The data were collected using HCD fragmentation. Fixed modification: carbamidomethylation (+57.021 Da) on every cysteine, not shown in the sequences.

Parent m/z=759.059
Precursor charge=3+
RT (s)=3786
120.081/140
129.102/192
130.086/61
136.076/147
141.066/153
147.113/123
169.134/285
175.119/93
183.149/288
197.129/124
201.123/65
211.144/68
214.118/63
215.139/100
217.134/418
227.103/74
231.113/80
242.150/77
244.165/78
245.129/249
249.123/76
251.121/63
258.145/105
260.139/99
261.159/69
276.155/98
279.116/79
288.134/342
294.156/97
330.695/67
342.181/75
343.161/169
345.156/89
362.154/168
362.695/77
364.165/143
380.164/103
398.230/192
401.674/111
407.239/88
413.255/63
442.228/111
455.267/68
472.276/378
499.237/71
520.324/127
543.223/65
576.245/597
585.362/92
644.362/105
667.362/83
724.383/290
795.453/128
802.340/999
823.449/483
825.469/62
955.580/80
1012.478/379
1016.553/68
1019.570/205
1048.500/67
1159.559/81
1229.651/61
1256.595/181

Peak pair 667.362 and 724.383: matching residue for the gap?
The spacing comes out at 57.021. That corresponds to glycine (G), residue mass 57.021.

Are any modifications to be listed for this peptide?
Yes. The peptide carries the following: oxidation on M6.

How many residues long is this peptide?
Its length is 21 residues.

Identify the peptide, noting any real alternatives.
VHGILM(ox)GVPVPFPIPEPDGCK, secure

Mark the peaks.
802.340  y7
576.245  y5
823.449  b8
217.134  int(PF-CO)
1012.478  y9
724.383  b7
183.149  int(PI-CO)
169.134  int(VP-CO)
245.129  int(PF)
1019.570  b10
129.102  y1-H2O
1256.595  y11
364.165  y3
120.081  F immonium
795.453  a8
520.324  b5
197.129  int(VP)
147.113  y1
401.674  y7++
294.156  b3
407.239  b4
667.362  b6
362.695  b7++
342.181  int(PFP)
227.103  int(PE)
211.144  int(PI)
455.267  int(PFPI)
130.086  y1-NH3

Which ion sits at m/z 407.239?
m/z 407.239 corresponds to b4, i.e. the first 4 residues (VHGI), charge 1+.

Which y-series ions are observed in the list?
y1, y3, y5, y7, y9 and y11.